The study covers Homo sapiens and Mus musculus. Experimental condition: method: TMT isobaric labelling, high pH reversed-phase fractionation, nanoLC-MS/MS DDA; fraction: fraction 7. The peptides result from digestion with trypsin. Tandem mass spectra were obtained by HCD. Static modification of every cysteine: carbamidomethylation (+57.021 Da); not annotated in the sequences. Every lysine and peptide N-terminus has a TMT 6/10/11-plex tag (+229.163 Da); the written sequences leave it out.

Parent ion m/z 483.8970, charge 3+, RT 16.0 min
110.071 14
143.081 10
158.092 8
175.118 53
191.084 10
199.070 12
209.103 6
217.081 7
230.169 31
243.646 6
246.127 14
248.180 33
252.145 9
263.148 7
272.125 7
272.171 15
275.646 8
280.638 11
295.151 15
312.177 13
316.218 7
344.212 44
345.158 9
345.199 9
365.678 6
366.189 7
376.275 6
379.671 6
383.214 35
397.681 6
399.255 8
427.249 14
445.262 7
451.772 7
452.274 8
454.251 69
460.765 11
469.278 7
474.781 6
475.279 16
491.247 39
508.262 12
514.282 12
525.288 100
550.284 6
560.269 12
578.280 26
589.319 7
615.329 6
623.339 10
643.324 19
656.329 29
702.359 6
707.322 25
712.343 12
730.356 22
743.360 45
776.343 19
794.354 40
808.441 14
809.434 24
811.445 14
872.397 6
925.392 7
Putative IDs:
- NM(+15.99)SESMAAAHR (confidence 0.99)
Molecular formula: C54[13C]4H97N18[15N]O20S2
Theoretical neutral mass: 1448.6703 Da
Share of listed intensity explained: 72%
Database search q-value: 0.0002
Neutral mass: 1448.669 Da
Order taken from the database: none
Fragment matches: 110.071 is Imm-H, 143.081 is internal AA, 158.092 is y1-NH3, 175.118 is y1, 199.070 is internal SE-H2O, 209.103 is internal AH, 217.081 is internal SE, 230.169 is cleaved tag, 263.148 is y5++, 295.151 is y2-NH3, 312.177 is y2, 316.218 is a1, 344.212 is b1, 345.158 is internal MAAA, 366.189 is y3-NH3, 383.214 is y3, 427.249 is b2-CH4SO, 454.251 is y4, 491.247 is b2, 508.262 is y5-NH3, 514.282 is b3-CH4SO, 525.288 is y5, 550.284 is a3, 560.269 is b3-H2O, 578.280 is b3, 643.324 is b4-CH4SO, 656.329 is y6, 707.322 is b4, 730.356 is b5-CH4SO, 743.360 is y7, 776.343 is b5-H2O, 794.354 is b5, 872.397 is y8, 925.392 is b6